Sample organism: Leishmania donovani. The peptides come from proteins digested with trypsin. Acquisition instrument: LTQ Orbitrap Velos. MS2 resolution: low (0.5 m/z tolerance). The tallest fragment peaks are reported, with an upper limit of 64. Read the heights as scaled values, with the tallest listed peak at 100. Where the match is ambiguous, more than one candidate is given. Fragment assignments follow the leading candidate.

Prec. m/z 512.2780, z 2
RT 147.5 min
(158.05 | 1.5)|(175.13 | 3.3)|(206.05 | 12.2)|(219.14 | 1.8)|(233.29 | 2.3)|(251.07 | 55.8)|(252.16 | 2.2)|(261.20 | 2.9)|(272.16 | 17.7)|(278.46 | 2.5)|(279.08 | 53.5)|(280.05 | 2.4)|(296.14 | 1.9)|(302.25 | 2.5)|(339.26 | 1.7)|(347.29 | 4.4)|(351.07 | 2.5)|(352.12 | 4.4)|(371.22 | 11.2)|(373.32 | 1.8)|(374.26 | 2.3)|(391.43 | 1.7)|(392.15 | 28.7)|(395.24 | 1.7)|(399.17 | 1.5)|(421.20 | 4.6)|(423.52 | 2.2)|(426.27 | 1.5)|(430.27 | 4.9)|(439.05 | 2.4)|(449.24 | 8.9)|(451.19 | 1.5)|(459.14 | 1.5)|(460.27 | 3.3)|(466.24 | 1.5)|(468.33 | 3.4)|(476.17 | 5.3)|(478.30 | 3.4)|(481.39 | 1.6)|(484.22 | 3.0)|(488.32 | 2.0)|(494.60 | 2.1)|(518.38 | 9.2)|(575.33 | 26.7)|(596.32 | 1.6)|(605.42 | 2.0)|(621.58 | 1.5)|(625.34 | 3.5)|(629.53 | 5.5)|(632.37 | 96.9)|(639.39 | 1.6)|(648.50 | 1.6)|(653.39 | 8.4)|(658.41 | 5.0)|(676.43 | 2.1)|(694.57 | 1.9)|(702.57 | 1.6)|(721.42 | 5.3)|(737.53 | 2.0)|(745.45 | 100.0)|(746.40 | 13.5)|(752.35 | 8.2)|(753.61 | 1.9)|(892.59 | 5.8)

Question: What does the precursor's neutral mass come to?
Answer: 1022.541 Da, found by subtracting 1.00728 from the m/z and multiplying the difference by 2.

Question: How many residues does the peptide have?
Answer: It contains 9 residues.

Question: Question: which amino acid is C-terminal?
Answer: R (arginine).

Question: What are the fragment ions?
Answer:
mz,ion
175.13,y1
272.16,y2
371.22,y3
518.38,y4
575.33,y5
632.37,y6
745.45,y7
892.59,y8
279.08,b2
392.15,b3
449.24,b4
653.39,b6
752.35,b7
261.20,b2-H2O
374.26,b3-H2O
251.07,a2
421.20,a4
478.30,a5
625.34,a6
746.40,y7 13C

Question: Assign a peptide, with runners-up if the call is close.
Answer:
- MFLGGFVPR (confidence 0.99)

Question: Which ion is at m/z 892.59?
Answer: The annotation at m/z 892.59 is y8, which stands for the last 8 residues (FLGGFVPR), charge 1+.

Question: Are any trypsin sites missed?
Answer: Missed cleavages: none.

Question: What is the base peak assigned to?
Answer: The peak at m/z 745.45 is assigned to y7, which represents the last 7 residues (LGGFVPR), charge 1+.